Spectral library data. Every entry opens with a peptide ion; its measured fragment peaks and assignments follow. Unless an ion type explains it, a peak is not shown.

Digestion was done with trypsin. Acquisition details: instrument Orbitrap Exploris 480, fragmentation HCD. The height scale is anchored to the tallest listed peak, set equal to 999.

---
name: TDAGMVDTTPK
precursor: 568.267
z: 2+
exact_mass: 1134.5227
mz: [129.066,129.102,130.086,147.113,159.076,187.071,189.087,199.071,217.082,226.155,244.093,244.165,270.108,288.119,327.129,345.138,345.214,446.262,561.290,660.355,791.391,848.421,919.456,1034.487]
ab: [271,612,143,305,145,68,524,85,999,95,89,584,64,87,82,109,112,132,173,307,90,337,391,88]
annotation: ["int(AG)","y1-H2O","y1-NH3","y1","int(DA-CO)","int(DA)","a2","b2-H2O","b2","y2-H2O","int(DAG)","y2","b3-H2O","b3","b4-H2O","b4","y3","y4","y5","y6","y7","y8","y9","y10"]
ID confidence: 99%

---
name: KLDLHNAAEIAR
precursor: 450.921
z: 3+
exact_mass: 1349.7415
mz: [110.071,158.092,175.118,295.667,352.687,359.240,361.200,441.229,488.281,559.316,630.355,744.400]
ab: [999,251,889,142,179,206,217,221,244,463,261,471]
annotation: ["imm. H","y1-NH3","y1","b5-NH3^2","b6-NH3^2","y3","b6^2","y8^2","y4","y5","y6","y7"]
ID confidence: 99%